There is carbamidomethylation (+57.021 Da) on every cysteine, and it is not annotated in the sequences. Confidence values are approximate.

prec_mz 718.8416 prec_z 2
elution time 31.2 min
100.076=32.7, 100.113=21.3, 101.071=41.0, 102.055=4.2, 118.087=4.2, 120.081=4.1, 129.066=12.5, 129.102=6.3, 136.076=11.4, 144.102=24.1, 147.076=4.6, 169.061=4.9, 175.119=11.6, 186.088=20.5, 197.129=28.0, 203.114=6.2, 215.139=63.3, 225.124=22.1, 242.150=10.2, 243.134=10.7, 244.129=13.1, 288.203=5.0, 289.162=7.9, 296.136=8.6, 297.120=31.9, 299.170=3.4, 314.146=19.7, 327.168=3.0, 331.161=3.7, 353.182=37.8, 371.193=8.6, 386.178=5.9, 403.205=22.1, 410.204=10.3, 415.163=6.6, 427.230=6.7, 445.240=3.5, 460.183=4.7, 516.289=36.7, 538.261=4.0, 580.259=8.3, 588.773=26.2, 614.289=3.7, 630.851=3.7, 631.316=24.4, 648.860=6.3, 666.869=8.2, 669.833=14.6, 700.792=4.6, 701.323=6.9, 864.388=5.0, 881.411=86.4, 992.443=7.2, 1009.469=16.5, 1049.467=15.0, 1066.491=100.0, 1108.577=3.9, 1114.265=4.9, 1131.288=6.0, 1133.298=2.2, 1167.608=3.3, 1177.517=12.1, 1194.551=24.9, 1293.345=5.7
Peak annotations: 1066.491 (y9); 881.411 (y7); 215.139 (a2); 101.071 (Imm-Q); 353.182 (b3-H2O); 516.289 (y4); 588.773 (y10-H2O²⁺); 1194.551 (y10); 631.316 (y5); 403.205 (y3); 225.124 (b2-H2O); 186.088 (QG internal); 314.146 (QGQ internal); 1009.469 (y8); 1049.467 (y9-NH3); 1177.517 (y10-NH3); 175.119 (y1); 136.076 (Imm-Y); 243.134 (b2); 410.204 (b4-H2O); 242.150 (IQ internal); 371.193 (b3); 289.162 (y2); 992.443 (y8-NH3); 701.323 (b6-H2O); 427.230 (IQGQ internal); 386.178 (y3-NH3); 864.388 (y7-NH3); 102.055 (a1); 538.261 (b5-H2O); 614.289 (y5-NH3); 299.170 (IQG internal)
Putative peptide: EIQGQYSDINNR (prob. 99%)
Calculated monoisotopic mass: 1435.6692 Da
Source protein: Spectrin beta chain, non-erythrocytic 2 (SPTBN2, O15020)
Observed mass: 1435.669 Da

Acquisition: The sample comes from Homo sapiens. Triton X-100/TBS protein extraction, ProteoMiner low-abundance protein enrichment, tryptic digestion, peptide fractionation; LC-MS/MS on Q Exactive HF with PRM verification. Conditions of this sample: material: kidney tissue; method: LC-MS/MS, Q Exactive HF. Fragmentation mode: HCD.